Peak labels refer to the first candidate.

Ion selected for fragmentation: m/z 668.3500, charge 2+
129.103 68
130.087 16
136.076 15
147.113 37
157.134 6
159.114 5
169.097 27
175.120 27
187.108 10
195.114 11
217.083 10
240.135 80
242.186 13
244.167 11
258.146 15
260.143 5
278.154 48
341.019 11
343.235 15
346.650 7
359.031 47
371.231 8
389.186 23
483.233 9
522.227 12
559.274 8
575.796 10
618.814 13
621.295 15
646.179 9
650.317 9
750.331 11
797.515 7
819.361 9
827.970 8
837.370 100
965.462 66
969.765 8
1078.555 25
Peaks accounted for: 147.113: y1; 278.154: y2; 522.227: y4; 621.295: y5; 750.331: y6; 837.370: y7; 965.462: y8; 483.233: y8^2; 1078.555: y9; 618.814: y11^2; 187.108: b2; 258.146: b3; 371.231: b4; 129.103: y1-18; 130.087: y1-17; 260.143: y2-18; 389.186: y3-18; 819.361: y7-18; 169.097: b2-18; 240.135: b3-18; 159.114: a2; 343.235: a4; 217.083: internal SE; 242.186: internal LK
Call: VSALKSEVDEMK (very high)
PTMs: none | Molecular formula: C56H98N14O21S | Theoretical neutral mass: 1334.6752 Da | Share of listed intensity explained: 77% | Protein's organism: Homo sapiens | Order not fixed by the main ion series: D9-E10

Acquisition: Organism(s): Homo sapiens. The enzyme used for digestion was trypsin. Fragmented by HCD.